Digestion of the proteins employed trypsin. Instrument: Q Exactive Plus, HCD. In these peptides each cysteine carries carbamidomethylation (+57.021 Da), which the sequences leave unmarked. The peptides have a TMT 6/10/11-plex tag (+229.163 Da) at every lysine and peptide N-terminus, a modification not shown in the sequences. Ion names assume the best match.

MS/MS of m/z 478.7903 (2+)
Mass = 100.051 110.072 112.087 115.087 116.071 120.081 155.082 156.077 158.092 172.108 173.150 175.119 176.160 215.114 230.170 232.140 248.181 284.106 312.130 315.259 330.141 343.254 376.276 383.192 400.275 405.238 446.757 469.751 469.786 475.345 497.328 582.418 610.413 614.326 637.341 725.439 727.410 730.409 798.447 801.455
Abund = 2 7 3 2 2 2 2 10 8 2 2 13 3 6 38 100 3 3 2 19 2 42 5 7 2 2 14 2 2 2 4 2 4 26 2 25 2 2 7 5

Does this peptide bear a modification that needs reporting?
No modification to report.

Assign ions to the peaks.
175.119  y1
232.140  y2
614.326  y6
343.254  b1
497.328  b3
610.413  b4
725.439  b5
158.092  y1-NH3
215.114  y2-NH3
330.141  y3-NH3
315.259  a1
582.418  a4
469.786  prec-H2O^2
155.082  int. PG
383.192  int. PGLD
112.087  imm(R-NH3)
230.170  tag ion

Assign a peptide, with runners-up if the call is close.
  LPGLDGR - confident, 98%

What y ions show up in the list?
y1, y2 and y6.

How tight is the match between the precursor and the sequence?
Calc. m/z 478.7900, error +0.7 ppm.